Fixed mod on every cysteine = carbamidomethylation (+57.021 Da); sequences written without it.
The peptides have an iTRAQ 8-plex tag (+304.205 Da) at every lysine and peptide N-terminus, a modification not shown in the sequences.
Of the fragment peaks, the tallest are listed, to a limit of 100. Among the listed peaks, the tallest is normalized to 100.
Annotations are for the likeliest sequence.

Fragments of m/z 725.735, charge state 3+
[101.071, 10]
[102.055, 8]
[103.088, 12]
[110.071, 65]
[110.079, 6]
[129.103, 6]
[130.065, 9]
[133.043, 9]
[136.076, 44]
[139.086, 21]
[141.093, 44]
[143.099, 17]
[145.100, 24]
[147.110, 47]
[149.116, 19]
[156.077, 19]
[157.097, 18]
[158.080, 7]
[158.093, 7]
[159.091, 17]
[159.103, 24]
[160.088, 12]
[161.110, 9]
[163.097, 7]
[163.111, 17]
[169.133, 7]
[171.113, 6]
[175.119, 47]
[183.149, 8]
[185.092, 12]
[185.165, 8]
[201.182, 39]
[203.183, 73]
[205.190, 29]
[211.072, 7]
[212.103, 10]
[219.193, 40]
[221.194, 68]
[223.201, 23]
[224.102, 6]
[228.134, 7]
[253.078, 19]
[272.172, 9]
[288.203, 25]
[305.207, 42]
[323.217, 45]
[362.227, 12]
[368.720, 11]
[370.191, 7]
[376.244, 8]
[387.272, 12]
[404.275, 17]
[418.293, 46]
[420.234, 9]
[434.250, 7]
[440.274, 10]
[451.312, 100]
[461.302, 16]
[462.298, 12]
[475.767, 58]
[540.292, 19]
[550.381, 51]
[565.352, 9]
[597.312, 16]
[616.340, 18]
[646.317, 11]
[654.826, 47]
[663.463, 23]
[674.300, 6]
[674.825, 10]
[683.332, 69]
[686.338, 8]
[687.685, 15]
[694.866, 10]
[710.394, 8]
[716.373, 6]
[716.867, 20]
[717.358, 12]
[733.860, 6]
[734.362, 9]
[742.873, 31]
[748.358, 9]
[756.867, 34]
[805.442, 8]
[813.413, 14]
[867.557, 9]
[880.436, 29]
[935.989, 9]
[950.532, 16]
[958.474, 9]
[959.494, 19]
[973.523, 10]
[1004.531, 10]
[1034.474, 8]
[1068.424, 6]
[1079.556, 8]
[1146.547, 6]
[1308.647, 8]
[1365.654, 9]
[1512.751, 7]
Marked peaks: [(101.071, "immonium Q"), (102.055, "immonium E"), (368.720, "b3 2+"), (451.312, "y1"), (461.302, "b1"), (475.767, "b5 2+"), (540.292, "b6 2+"), (550.381, "y2"), (597.312, "b7 2+"), (646.317, "b8-NH3 2+"), (654.826, "b8 2+"), (663.463, "y3"), (674.825, "b9-NH3 2+"), (683.332, "b9 2+"), (748.358, "b10-NH3 2+"), (756.867, "b10 2+"), (813.413, "b11 2+"), (867.557, "y5"), (950.532, "b5"), (1079.556, "b6"), (1308.647, "b8"), (1365.654, "b9"), (1512.751, "b10")]
Candidate: RFQVDENDGFLVK (99%)
PTMs: only the fixed ones
Calculated monoisotopic mass: 2174.1945 Da
Share of listed intensity explained: 29%
Backbone bonds with an ion: 10 of 12
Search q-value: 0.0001
Source protein: Xanthine dehydrogenase (C7M84_013571, A0A3R7NW33)
Residues: 433-445
Specificity: one end was not made by the enzyme
Residues whose order the peaks leave open: F2-Q3, V4-D5

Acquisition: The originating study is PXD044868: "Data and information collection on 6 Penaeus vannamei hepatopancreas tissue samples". Organism: Penaeus vannamei. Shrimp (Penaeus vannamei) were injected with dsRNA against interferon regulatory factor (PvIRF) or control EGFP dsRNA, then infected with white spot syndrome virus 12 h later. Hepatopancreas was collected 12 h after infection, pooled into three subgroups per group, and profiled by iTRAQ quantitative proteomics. Sample details: material: hepatopancreas; treatment: white spot syndrome virus infection; time: 12 h post infection. Digestion enzyme: trypsin. The instrument in this experiment was Q Exactive HF.